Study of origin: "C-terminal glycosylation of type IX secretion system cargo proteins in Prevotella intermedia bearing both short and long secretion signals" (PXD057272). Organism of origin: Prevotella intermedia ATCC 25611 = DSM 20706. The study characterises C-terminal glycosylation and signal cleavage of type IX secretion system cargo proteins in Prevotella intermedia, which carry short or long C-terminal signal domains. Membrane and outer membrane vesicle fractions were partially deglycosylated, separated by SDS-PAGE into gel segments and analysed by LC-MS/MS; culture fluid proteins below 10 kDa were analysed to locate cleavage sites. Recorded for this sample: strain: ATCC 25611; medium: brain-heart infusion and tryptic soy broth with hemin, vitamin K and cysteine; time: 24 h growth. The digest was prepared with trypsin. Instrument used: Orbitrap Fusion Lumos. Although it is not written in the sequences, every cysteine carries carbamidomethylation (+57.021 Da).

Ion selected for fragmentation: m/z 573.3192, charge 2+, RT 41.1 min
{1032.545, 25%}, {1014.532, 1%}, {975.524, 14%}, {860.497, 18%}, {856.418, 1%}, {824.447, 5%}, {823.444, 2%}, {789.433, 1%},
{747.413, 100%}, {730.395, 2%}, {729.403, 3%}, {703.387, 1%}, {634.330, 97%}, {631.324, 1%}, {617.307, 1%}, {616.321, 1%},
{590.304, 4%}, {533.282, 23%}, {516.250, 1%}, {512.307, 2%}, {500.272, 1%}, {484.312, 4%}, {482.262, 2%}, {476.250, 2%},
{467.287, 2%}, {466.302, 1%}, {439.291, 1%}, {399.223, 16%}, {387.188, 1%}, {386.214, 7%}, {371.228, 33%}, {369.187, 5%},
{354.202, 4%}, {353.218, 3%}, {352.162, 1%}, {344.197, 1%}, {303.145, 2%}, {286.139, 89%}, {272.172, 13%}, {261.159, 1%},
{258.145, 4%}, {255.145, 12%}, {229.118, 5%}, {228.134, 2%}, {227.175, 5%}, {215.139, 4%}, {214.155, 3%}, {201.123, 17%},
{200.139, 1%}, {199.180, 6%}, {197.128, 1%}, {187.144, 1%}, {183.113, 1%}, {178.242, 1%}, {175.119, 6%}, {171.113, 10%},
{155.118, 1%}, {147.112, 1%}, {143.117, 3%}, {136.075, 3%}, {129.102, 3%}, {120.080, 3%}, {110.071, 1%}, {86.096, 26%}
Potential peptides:
* LGDIITFNPR 99%
Modified residues: none; Chemical formula: C52H84N14O15; Calculated monoisotopic mass: 1144.6241 Da; Bond coverage: 9 of 9; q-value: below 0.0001
Marked peaks:
86.096: imm L/I
120.080: imm F
143.117: a2
171.113: b2
175.119: y1
187.144: IT-CO internal
197.128: IT-H2O internal
199.180: II-CO internal
201.123: DI-CO internal
215.139: IT internal
227.175: II internal
229.118: DI internal
255.145: y2-NH3
258.145: a3
272.172: y2
286.139: b3
369.187: y3-NH3
371.228: a4
386.214: y3
399.223: b4
476.250: ITFN internal
484.312: a5
512.307: b5
533.282: y4
616.321: y5-H2O
617.307: y5-NH3
634.330: y5
729.403: y6-H2O
747.413: y6
860.497: y7
975.524: y8
1014.532: y9-H2O
1032.545: y9